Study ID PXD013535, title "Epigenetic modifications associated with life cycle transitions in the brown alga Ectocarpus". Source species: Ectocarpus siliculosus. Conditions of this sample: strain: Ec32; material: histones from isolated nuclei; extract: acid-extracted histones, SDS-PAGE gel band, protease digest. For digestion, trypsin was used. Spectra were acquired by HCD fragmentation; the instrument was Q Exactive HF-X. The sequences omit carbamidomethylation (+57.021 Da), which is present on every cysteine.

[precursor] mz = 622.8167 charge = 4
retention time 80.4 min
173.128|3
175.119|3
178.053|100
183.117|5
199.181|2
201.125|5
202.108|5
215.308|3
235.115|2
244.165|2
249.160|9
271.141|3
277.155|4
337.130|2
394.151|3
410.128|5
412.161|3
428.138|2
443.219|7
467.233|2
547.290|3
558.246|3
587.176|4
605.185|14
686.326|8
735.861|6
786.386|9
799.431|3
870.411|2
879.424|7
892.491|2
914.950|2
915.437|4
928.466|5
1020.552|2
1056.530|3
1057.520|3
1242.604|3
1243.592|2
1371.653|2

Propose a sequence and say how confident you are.
IYVGNLAWTVEWQELKDHMR, very high

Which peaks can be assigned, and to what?
175.119 (y(1)); 249.160 (a(2)); 271.141 (internal-VGN); 277.155 (b(2)); 443.219 (y(3)); 547.290 (b(5)); 558.246 (y(4)); 686.326 (y(10)^2); 735.861 (y(11)^2); 786.386 (y(12)^2); 799.431 (y(6)); 870.411 (y(13)-18^2); 879.424 (y(13)^2); 914.950 (y(14)^2); 928.466 (y(7)); 1056.530 (y(8)); 1242.604 (y(9)); 1371.653 (y(10))

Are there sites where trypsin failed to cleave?
Cleavage was missed after K16, for a total of 1.